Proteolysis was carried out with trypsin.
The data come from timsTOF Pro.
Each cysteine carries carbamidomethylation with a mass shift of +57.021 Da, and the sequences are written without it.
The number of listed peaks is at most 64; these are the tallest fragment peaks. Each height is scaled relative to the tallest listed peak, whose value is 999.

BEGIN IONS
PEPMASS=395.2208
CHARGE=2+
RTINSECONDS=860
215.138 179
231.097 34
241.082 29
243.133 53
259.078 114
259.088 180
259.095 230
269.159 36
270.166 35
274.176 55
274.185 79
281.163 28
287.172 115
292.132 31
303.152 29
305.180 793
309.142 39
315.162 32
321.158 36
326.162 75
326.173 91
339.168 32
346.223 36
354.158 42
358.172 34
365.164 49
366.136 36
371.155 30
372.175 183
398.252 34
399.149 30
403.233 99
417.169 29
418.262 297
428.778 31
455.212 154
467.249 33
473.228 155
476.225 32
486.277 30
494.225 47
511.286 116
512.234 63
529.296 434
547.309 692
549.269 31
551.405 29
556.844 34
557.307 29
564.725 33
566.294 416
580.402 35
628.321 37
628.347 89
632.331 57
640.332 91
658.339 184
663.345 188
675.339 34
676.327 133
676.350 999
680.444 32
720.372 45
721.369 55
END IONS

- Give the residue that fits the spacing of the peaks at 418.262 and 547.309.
  Gap 129.047: glutamate (E), residue mass 129.043.

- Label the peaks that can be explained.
  676.35 = y6, 305.18 = y3, 547.31 = y5, 529.30 = y5-H2O, 418.26 = y4, 658.34 = y6-H2O, 372.18 = b3, 215.14 = a2, 287.17 = y3-H2O, 243.13 = b2, 467.25 = b4-H2O

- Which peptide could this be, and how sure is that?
  IEEITGK - probable

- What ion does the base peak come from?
  What appears at m/z 676.350 is y6, namely the last 6 residues (EEITGK), charge 1+.

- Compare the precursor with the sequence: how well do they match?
  The error is -1.2 ppm, given a calculated m/z of 395.2213.

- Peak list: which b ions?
  b2 and b3.

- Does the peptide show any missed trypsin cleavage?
  No site was missed.